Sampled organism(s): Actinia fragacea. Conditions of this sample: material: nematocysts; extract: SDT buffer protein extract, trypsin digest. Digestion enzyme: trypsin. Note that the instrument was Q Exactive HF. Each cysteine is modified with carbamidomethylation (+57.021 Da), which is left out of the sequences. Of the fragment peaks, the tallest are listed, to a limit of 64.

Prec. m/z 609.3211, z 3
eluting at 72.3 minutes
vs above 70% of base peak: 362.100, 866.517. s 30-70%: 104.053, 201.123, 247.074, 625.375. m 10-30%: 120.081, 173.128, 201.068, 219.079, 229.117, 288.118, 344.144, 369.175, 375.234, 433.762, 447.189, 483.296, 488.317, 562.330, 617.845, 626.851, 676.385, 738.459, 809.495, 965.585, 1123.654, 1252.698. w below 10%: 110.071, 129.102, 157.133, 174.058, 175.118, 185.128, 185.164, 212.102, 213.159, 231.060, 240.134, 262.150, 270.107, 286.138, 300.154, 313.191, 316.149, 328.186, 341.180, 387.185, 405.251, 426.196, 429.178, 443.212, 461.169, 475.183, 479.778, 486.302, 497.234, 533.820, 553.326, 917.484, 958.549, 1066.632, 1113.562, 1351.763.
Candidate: MDDIVEGTVGALHILSR
Match probability: 99%
Also possible: none found
Modified residues: none | Monoisotopic mass: 1824.9404 Da | Backbone bonds with an ion: 15 of 16 | Neutral mass: 1824.941 Da
Fragment annotation: {"y1": 175.118, "y2": 262.150, "y3": 375.234, "y4": 488.317, "y5": 625.375, "y5^2": 313.191, "y6": 738.459, "y7": 809.495, "y7^2": 405.251, "y8": 866.517, "y8^2": 433.762, "y9": 965.585, "y9^2": 483.296, "y10": 1066.632, "y10^2": 533.820, "y11": 1123.654, "y11^2": 562.330, "y12": 1252.698, "y12^2": 626.851, "y13": 1351.763, "y13^2": 676.385, "b2": 247.074, "b3": 362.100, "b4": 475.183, "y11-H2O^2": 553.326, "y12-H2O^2": 617.845, "a2": 219.079, "a4": 447.189, "internal-AL-CO": 157.133, "internal-TV-CO": 173.128, "internal-AL": 185.128, "internal-IV-CO": 185.164, "internal-TV": 201.123, "internal-IV": 213.159, "internal-DI": 229.117, "internal-DD": 231.060, "internal-EGT-H2O": 270.107, "internal-VEG": 286.138, "internal-EGT": 288.118, "internal-DIV": 328.186, "internal-DDI": 344.144, "internal-VEGT": 387.185, "internal-DDIV": 443.212, "Imm-M": 104.053, "Imm-H": 110.071}